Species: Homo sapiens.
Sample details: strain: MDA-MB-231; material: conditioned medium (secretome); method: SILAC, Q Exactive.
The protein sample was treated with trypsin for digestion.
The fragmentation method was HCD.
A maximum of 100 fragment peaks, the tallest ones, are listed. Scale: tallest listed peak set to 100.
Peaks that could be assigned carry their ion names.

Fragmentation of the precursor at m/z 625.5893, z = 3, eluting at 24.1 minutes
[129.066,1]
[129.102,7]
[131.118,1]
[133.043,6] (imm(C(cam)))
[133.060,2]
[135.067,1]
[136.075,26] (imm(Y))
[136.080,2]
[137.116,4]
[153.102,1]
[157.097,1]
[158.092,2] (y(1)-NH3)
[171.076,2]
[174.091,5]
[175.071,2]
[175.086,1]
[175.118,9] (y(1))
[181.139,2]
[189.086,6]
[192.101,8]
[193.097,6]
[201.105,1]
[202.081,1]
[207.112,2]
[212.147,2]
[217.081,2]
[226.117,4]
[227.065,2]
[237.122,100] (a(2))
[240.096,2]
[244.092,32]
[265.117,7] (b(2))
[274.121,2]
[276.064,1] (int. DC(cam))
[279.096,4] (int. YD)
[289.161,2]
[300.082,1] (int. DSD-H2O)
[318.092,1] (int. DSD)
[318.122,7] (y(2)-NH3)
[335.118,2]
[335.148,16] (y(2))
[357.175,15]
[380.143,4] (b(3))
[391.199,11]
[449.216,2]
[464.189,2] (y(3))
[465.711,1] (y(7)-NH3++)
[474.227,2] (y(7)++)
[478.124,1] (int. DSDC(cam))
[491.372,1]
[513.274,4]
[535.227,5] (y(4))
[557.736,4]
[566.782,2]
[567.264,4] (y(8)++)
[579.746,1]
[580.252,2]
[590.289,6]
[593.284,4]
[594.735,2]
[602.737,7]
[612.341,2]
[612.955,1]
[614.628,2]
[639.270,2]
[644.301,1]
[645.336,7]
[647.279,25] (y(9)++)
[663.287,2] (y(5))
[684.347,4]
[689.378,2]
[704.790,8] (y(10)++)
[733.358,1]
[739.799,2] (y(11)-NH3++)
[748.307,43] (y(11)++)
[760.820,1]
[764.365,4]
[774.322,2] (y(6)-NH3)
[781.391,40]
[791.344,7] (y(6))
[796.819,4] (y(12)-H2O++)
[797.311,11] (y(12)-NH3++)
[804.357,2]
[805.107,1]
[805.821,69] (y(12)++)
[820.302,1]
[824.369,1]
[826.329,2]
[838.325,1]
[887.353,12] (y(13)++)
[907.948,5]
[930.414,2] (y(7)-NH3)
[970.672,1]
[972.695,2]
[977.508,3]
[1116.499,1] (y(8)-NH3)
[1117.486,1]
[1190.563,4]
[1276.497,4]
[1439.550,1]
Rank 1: TYDSDC(cam)WRQQAEC(cam)R (confidence 99%)
Mods: carbamidomethylation on C6 and carbamidomethylation on C13 | Elemental formula: C75H111N25O28S2 | Intensity explained: 59% | Bonds covered: 13 of 13 | From protein: Agrin (AGRN, O00468) | Organism: Homo sapiens | Neutral mass: 1873.746 Da | Stretches of unproven order: none